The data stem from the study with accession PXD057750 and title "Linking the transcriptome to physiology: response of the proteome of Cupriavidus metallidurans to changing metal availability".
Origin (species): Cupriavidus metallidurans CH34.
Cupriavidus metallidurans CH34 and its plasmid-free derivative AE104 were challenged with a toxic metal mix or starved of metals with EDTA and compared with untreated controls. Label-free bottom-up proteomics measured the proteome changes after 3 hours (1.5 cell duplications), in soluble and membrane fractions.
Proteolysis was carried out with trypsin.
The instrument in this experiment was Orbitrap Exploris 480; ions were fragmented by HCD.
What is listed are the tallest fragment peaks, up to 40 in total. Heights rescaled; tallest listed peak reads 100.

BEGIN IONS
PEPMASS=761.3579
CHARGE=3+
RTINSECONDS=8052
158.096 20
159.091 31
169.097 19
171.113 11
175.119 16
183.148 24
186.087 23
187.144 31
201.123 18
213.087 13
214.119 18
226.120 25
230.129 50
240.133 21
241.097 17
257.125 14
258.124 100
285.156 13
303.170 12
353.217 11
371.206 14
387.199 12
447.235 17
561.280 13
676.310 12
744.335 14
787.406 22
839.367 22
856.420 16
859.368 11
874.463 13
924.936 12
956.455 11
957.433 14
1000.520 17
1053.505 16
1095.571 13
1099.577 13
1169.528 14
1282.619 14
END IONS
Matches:
1. WALPGPMTM(+15.99)IDTLYDNHYK, 55%
2. WALPGPM(+15.99)TMIDTLYDNHYK, 35%
Too few site-determining ions to place the modification firmly.
From protein: 5-methyltetrahydropteroyltriglutamate-homocysteine methyltransferase (metE, Q1LD42) | Position in protein: 129-147
Peak assignments, assuming the first:
imm W	159.091
a2	230.129
b2	258.124
b3	371.206
y3	447.235
y4	561.280
y5	676.310
y6	839.367
y8	1053.505